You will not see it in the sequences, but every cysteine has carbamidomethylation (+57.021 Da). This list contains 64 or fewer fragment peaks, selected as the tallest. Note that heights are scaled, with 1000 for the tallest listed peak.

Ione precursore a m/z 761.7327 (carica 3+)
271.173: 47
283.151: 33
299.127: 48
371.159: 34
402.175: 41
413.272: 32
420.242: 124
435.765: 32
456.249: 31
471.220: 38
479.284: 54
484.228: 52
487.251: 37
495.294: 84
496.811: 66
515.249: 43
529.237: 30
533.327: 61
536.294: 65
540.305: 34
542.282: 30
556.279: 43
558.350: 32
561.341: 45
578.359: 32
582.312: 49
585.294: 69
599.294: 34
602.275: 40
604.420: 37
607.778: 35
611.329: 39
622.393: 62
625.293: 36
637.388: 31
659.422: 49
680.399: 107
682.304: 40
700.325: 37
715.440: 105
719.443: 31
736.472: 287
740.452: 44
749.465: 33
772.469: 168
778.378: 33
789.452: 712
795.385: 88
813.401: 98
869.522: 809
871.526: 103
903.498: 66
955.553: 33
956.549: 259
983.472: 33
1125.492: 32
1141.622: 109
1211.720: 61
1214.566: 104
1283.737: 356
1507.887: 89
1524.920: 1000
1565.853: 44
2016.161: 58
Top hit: ASDPLDTLGSEGALSPGGVASLLR
Match confidence: 90%
PTMs: none
Elemental formula: C97H163N27O36
Intensity explained: 29%
Cleavages seen: 8 of 23
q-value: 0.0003
Measured neutral mass: 2282.176 Da
Termini: one end was not made by the enzyme
Ions assigned: 271.173 y_2-NH3 | 371.159 b_4 | 540.305 internal PLDTL | 682.304 b_7-H2O | 700.325 b_7 | 715.440 y_7 | 772.469 y_8 | 795.385 b_8-H2O | 813.401 b_8 | 869.522 y_9 | 956.549 y_10 | 1125.492 b_12-H2O | 1214.566 b_13 | 1565.853 y_17-H2O

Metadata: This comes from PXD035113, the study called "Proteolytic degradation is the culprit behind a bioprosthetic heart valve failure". The sample under study is from Homo sapiens. The proteins underwent trypsin digestion. Source instrument: maXis.